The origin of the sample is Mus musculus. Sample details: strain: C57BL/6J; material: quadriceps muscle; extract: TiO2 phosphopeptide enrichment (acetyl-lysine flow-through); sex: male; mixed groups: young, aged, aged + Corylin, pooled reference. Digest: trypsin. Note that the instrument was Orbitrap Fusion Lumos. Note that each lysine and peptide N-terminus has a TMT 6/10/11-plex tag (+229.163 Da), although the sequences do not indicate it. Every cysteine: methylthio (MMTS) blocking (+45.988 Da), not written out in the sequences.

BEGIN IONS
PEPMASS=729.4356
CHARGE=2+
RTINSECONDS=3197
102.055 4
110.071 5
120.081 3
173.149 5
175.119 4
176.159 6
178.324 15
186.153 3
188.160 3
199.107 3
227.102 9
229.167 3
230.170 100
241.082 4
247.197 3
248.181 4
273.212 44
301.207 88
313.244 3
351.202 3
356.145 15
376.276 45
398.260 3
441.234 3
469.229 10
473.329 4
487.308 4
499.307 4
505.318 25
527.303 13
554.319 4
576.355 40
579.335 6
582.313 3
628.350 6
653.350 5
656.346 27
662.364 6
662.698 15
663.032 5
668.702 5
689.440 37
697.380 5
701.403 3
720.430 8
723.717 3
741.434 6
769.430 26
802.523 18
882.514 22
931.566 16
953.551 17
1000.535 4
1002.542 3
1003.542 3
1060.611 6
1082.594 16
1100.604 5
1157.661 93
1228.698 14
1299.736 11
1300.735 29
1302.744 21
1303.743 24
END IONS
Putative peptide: APEEILAEK
Match probability: 99%
Competing matches: none found
Mods: only the fixed ones
Chemical formula: C60[13C]8H114N12[15N]2O20
Monoisotopic mass: 1456.8543 Da
Intensity explained: 76%
Precursor neutral mass: 1456.857 Da
Fragment ions: 230.170 = whole tag, 1157.661 = y8+, 301.207 = b1+, 376.276 = y1+, 273.212 = a1+, 576.355 = y3+, 689.440 = y4+, 656.346 = b4+, 769.430 = b5+, 505.318 = y2+, 882.514 = b6+, 802.523 = y5+, 953.551 = b7+, 931.566 = y6+, 1082.594 = b8+, 356.145 = PEE internal, 527.303 = b3+, 469.229 = PEEI internal, 227.102 = PE internal, 720.430 = p-H2O++, 628.350 = a4+, 1060.611 = y7+, 741.434 = a5+, 579.335 = y8++, 653.350 = PEEILA internal, 499.307 = a3+, 102.055 = immonium E, 487.308 = y2-H2O+, 582.313 = PEEIL internal, 199.107 = PE-CO internal, 398.260 = b2+